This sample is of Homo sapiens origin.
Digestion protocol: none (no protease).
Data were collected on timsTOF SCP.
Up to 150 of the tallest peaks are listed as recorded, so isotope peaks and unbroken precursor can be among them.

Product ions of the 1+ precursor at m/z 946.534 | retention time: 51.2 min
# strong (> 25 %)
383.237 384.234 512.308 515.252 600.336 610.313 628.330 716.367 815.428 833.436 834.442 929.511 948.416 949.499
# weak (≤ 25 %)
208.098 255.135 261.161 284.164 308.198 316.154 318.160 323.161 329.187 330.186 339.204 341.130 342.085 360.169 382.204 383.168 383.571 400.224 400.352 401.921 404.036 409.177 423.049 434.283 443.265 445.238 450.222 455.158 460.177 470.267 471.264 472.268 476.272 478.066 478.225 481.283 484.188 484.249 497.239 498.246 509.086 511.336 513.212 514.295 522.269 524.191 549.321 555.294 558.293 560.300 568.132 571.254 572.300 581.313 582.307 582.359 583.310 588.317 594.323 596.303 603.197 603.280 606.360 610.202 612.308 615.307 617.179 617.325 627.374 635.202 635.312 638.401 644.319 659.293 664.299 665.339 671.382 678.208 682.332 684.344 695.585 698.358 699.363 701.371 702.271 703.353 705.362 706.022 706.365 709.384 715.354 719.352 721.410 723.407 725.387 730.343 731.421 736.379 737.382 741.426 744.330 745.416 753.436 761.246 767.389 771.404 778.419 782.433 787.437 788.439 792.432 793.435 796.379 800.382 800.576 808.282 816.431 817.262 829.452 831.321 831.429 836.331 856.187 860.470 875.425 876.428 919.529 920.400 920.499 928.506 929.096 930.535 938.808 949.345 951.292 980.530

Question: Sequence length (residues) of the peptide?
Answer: The peptide has 9 residues.

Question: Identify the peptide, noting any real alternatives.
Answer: LPPYSGTVL (95%)

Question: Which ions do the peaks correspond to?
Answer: y5+ (476.27) | y7+ +PY (736.38) | y8+ +P (833.44) | b3+ +LPP (308.20) | b4+ +Y (471.26) | b5+ +S (558.29) | b6+ +G (615.31) | b7+ +T (716.37) | b8+ +V (815.43) | b7-H2O+ (698.36) | a4+ (443.27) | a8+ (787.44) | parent-H2O+ (928.51) | parent-NH3+ (929.51) | b4+ 13C (472.27) | y7+ 13C (737.38) | a8+ 13C (788.44) | b8+ 13C (816.43) | y8+ 13C (834.44)

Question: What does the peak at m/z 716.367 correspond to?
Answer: m/z 716.367 represents b7+, namely the first 7 residues (LPPYSGT), charge 1+.

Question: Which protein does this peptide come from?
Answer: Ubiquitin carboxyl-terminal hydrolase 10 (USP10, Q14694), residues 31 to 39.

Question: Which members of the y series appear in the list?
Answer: y5, y7 and y8.

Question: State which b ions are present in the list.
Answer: b3, b4, b5, b6, b7 and b8.